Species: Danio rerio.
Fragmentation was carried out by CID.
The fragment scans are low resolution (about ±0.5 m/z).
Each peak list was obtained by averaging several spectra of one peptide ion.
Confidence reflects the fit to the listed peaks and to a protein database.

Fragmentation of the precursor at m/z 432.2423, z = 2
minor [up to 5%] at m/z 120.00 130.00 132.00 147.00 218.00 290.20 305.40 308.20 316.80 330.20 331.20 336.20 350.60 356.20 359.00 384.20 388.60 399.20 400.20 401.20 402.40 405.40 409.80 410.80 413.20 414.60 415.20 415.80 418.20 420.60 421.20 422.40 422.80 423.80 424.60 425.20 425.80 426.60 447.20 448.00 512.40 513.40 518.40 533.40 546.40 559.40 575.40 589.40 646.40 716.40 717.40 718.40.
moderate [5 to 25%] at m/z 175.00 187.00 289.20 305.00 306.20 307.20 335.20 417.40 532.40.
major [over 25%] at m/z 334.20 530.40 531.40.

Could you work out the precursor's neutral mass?
Computed: 862.470 Da. Method: (m/z − 1.00728) × 2.

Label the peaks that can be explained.
147.00 -> y_1 +K | 289.20 -> y_3 +AA | 417.40 -> y_4 +Q | 530.40 -> y_5 +L | 716.40 -> y_6 +W | 334.20 -> b_2 +FW | 447.20 -> b_3 +L | 717.40 -> b_6 +QAA | 513.40 -> y_5-NH3 | 306.20 -> a_2 | 418.20 -> y_4 13C | 531.40 -> y_5 13C | 718.40 -> b_6 13C

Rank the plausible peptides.
FWLQAAK, almost certain

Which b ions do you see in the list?
b2, b3 and b6.

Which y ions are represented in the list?
y1, y3, y4, y5 and y6.

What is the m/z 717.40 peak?
The ion at m/z 717.40 is b_6, corresponding to the first 6 residues (FWLQAA), charge 1+.